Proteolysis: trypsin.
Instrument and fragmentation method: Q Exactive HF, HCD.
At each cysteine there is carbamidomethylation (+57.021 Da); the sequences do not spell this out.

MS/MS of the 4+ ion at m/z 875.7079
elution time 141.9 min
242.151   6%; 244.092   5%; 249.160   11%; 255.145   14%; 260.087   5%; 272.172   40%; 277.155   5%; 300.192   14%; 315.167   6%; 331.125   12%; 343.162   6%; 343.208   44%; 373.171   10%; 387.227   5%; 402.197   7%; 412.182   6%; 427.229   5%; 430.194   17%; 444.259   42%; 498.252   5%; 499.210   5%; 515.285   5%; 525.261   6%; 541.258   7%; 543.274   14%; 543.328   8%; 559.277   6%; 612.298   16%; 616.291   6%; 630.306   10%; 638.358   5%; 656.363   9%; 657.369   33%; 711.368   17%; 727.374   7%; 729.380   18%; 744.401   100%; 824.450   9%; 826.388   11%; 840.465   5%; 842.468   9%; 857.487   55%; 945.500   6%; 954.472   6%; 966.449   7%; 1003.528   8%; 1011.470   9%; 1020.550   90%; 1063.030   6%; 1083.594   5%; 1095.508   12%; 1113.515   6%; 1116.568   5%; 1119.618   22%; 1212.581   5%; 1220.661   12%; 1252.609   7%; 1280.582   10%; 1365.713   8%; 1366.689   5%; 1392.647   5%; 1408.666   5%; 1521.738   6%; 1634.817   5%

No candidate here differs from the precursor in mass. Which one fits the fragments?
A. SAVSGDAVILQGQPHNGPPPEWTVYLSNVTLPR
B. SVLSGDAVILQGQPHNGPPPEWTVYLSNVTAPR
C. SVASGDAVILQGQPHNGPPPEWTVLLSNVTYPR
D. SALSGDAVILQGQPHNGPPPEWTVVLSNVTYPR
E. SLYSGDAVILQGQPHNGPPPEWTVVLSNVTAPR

(B)
The counts of b and y ions that match are 3 for A, 19 for B, 3 for C, 1 for D and 7 for E.

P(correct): 0.99
Fragment annotation:
  242.151 LQ internal
  244.092 GDA internal
  249.160 YL-CO internal
  255.145 y2-NH3
  260.087 SGD internal
  272.172 y2
  277.155 YL internal
  300.192 b3
  315.167 LSN internal
  331.125 SGDA internal
  343.162 GDAV internal
  343.208 y3
  373.171 LSGD internal
  387.227 b4
  402.197 SNVT internal
  427.229 y4-NH3
  444.259 y4
  541.258 b6-H2O
  543.328 y5
  559.277 b6
  612.298 b7-H2O
  630.306 b7
  657.369 y6
  711.368 b8-H2O
  727.374 y7-NH3
  729.380 b8
  744.401 y7
  824.450 b9-H2O
  840.465 y8-NH3
  842.468 b9
  857.487 y8
  1003.528 y9-NH3
  1020.550 y9
  1083.594 b11
  1116.568 y20 2+
  1119.618 y10
  1220.661 y11
  1365.713 b14